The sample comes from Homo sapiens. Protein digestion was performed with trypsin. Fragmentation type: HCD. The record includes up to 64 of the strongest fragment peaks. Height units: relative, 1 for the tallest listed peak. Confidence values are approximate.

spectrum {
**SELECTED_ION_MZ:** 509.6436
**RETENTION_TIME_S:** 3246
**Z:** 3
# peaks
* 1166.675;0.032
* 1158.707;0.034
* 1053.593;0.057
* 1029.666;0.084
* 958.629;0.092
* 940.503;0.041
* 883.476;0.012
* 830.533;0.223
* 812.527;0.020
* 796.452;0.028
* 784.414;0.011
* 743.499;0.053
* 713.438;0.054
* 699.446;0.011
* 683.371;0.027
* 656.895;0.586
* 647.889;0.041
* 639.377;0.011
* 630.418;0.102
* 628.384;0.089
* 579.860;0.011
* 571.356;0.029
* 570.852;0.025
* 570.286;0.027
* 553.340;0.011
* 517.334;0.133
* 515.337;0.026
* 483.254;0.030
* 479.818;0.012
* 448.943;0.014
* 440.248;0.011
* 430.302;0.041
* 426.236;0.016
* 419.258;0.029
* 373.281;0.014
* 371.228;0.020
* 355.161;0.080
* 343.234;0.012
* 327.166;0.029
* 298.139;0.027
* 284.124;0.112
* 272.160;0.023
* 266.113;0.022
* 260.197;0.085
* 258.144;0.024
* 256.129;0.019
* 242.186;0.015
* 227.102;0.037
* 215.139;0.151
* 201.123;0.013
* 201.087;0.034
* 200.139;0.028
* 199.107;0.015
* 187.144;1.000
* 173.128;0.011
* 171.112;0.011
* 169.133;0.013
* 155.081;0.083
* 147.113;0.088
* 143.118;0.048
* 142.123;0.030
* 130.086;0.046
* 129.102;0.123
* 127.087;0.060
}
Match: TLGPEAKSLLSGLLK [99%]
Mods: none | Calculated monoisotopic mass: 1525.9079 Da | Error: +0.7 ppm | Share of listed intensity explained: 91% | Cleavages seen: 14 of 14 | Protein: RAC-alpha serine/threonine-protein kinase (AKT1, P31749) | Residues: 371-385 | Protein's organism: Homo sapiens | Measured neutral mass: 1525.909 Da | Stretches of unproven order: none
Fragment ions: 127.09 is int GP-CO | 129.10 is y1-H2O | 130.09 is y1-NH3 | 143.12 is int LG-CO | 147.11 is y1 | 155.08 is int GP | 171.11 is int LG | 173.13 is int SL-CO | 187.14 is y3++ | 199.11 is int PE-CO | 200.14 is int AK | 201.09 is int EA | 201.12 is int SL | 215.14 is b2 | 227.10 is int PE | 242.19 is y2-H2O | 258.14 is int LSG | 260.20 is y2 | 266.11 is int GPE-H2O | 272.16 is b3 | 284.12 is int GPE | 298.14 is int PEA | 355.16 is int GPEA | 371.23 is int LLSG | 373.28 is y3 | 419.26 is y12+++ | 426.24 is int PEAK | 430.30 is y4 | 440.25 is b9-H2O++ | 479.82 is y9++ | 515.34 is y10++ | 517.33 is y5 | 570.85 is y11-H2O++ | 571.36 is y11-H2O++ iso1 | 579.86 is y11++ | 628.38 is y12++ | 630.42 is y6 | 647.89 is y13-H2O++ | 656.90 is y13++ | 713.44 is y14++ | 743.50 is y7 | 784.41 is b8 | 812.53 is y8-H2O | 830.53 is y8 | 958.63 is y9 | 1029.67 is y10 | 1158.71 is y11